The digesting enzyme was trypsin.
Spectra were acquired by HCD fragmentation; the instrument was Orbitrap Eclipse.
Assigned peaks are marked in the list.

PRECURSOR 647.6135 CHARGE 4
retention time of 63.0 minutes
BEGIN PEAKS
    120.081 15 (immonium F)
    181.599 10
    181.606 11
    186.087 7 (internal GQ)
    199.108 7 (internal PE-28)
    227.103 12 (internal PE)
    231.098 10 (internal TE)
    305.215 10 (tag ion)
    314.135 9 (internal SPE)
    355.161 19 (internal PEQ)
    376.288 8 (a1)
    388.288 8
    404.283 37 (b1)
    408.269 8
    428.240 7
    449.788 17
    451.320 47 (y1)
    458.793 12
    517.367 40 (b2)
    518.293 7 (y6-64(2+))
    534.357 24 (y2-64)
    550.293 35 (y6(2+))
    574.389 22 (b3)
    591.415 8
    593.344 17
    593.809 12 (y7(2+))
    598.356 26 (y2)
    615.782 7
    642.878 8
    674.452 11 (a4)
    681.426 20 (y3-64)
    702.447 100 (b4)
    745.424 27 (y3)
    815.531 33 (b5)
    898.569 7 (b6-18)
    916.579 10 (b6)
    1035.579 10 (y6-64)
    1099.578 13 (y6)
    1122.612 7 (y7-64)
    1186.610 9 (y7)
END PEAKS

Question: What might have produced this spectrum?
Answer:
* (tmtpro)-VLGQLTETGVVSPEQFM(ox)K(tmtpro) - 99%